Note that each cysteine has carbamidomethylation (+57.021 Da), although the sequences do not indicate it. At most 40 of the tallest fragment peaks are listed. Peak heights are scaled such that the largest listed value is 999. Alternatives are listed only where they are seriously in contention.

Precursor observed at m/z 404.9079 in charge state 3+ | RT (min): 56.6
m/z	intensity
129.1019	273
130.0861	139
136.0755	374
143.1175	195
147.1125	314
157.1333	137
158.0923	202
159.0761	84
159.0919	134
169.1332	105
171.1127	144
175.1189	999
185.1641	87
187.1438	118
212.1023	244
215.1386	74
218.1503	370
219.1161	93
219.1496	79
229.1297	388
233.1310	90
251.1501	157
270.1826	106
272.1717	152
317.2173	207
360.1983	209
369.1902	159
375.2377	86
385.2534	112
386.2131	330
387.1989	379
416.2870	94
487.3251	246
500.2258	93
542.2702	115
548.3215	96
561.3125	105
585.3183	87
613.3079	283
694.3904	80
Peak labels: y(1) +K (147.1125), y(2) +A (218.1503), y(3) +V (317.2173), y(4) +V (416.2870), y(5) +A (487.3251), b(2) +LH (251.1501), b(5) +GAY (542.2702), b(6) +A (613.3079), y(1)-H2O (129.1019), y(1)-NH3 (130.0861), internal AVV (270.1826), imm. Y (136.0755)
Possible peptides:
#1 LHGAYAIAVVAK, 99%
Mods: none; Elemental formula: C57H93N15O14; Share of listed intensity explained: 35%; Backbone bonds with an ion: 8 of 11; Protein: Glutamine--fructose-6-phosphate aminotransferase [isomerizing] (glmS, Q1LS03); Residues: 158-169

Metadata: Organism of origin: Cupriavidus metallidurans CH34. Conditions of this sample: medium: Tris-buffered mineral salt medium with sodium gluconate. Proteolysis: trypsin. These are HCD spectra acquired on Orbitrap Exploris 480.